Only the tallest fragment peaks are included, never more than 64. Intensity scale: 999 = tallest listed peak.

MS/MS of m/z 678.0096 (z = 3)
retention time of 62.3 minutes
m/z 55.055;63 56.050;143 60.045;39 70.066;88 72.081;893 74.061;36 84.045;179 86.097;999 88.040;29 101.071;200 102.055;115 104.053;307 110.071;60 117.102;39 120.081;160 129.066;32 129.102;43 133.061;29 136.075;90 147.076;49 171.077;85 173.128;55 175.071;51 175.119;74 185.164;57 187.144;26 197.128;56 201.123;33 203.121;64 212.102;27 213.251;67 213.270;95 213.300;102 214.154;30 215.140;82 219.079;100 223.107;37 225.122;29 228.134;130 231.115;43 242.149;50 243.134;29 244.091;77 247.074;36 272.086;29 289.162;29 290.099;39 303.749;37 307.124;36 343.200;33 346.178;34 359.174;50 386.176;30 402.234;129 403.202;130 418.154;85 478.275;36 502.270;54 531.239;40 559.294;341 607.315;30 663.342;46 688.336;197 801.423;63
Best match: SSDQIQTLMVQLEGVNNR
P(correct): 99%
Mods: none; Formula: C83H142N26O31S; Theoretical neutral mass: 2031.0055 Da; Observed mass: 2031.007 Da
Peak identities: y1 (175.119), y2 (289.162), y3 (403.202), y4 (502.270), y5 (559.294), y6 (688.336), y7 (801.423), b2 (175.071), b3 (290.099), b4 (418.154), b5 (531.239), y3-NH3 (386.176), b3-H2O (272.086), a1 (60.045), a2 (147.076), internal TL-CO (187.144), internal TL-H2O (197.128), internal MV-CO (203.121), internal QI-CO (214.154), internal TL (215.140), internal LE-H2O (225.122), internal VQ (228.134), internal MV (231.115), internal QI (242.149), internal LE (243.134), internal DQ (244.091), internal IQT (343.200), internal TLM (346.178), internal MVQ (359.174), V immonium (72.081), T immonium (74.061), E-H2O immonium (84.045), L/I immonium (86.097), D immonium (88.040), Q immonium (101.071), E immonium (102.055), M immonium (104.053)

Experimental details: The material is from Fructobacillus tropaeoli. Conditions of this sample: strain: CRL 2034; material: cell-free extract; medium: MRSf; time: 24 h growth; extract: size-exclusion chromatography selenium peak fraction, trypsin digest. The enzyme used for digestion was trypsin. Acquired on Q Exactive HF with HCD.